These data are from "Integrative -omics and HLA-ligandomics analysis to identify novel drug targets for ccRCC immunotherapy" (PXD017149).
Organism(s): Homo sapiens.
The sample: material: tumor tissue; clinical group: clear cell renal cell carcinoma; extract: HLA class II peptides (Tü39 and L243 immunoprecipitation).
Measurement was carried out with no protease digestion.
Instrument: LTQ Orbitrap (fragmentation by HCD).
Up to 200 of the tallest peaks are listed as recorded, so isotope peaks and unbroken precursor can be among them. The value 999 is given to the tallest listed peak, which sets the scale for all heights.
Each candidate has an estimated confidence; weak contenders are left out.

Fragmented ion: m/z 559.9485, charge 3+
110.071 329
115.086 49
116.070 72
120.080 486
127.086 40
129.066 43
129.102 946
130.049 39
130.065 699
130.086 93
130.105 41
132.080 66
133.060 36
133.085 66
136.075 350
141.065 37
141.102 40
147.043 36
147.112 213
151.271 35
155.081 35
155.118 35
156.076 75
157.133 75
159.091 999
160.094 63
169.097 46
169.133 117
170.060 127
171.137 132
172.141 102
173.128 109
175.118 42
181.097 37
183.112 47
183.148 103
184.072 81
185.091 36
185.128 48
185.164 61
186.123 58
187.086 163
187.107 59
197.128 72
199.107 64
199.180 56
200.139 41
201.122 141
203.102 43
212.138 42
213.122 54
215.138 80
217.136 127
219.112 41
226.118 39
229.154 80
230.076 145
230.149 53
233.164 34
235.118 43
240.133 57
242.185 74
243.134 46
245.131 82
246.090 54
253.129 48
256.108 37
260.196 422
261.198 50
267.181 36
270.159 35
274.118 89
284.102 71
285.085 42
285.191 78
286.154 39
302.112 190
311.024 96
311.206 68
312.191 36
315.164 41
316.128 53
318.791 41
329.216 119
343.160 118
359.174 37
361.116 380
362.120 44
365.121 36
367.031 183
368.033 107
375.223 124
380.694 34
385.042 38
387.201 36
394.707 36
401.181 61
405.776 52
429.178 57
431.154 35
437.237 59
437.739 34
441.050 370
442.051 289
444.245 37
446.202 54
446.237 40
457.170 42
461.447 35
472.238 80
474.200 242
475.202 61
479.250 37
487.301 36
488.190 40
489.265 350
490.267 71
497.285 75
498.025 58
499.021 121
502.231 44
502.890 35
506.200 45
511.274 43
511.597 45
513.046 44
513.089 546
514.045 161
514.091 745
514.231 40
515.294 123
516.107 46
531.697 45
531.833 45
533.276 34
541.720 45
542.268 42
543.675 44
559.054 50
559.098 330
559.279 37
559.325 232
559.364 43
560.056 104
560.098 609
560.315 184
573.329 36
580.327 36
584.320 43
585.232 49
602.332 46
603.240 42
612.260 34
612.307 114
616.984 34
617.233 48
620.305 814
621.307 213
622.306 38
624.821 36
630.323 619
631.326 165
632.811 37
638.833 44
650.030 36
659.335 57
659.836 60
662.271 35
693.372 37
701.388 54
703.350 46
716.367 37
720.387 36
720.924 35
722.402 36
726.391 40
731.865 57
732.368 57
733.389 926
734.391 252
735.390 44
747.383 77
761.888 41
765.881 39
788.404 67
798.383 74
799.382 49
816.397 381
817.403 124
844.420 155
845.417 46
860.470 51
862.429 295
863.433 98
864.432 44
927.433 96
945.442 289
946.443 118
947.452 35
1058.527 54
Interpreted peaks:
- y1-18, 129.102
- y1-17, 130.086
- y1, 147.112
- W immonium, 159.091
- W immonium iso1, 160.094
- b2-18, 212.138
- b2-17, 213.122
- b2, 230.149
- y2-18, 242.185
- y2, 260.196
- y2 iso1, 261.198
- b3-18, 311.206
- b3-17, 312.191
- b3, 329.216
- NDI internal, 343.160
- LMN internal, 359.174
- MND internal, 361.116
- MND internal iso1, 362.120
- y3, 375.223
- TVW internal, 387.201
- VWD internal, 401.181
- DWE internal, 431.154
- y4-17, 472.238
- LMND internal, 474.200
- LMND internal iso1, 475.202
- a4, 487.301
- WDW internal, 488.190
- y4, 489.265
- y4 iso1, 490.267
- b4-18, 497.285
- TVWD internal, 502.231
- b4, 515.294
- b5-18, 612.307
- WDWE internal, 617.233
- y5, 620.305
- y5 iso1, 621.307
- y5 iso2, 622.306
- b5, 630.323
- b5 iso1, 631.326
- y6-17, 716.367
- y6, 733.389
- y6 iso1, 734.391
- y6 iso2, 735.390
- a6, 788.404
- b6-18, 798.383
- b6-18 iso1, 799.382
- b6, 816.397
- b6 iso1, 817.403
- y7-18, 844.420
- y7-18 iso1, 845.417
- y7, 862.429
- y7 iso1, 863.433
- y7 iso2, 864.432
- b7-18, 927.433
- b7, 945.442
- b7 iso1, 946.443
- b7 iso2, 947.452
- b8, 1058.527
Sequence: KTVWDWELMNDIK - secure, 99%
Elemental formula: C77H116N18O22S; Precursor error: +0.3 ppm; Cleavages seen: 11 of 12; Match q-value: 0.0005; Protein's organism: Homo sapiens; Residues the ladder does not order: K1-T2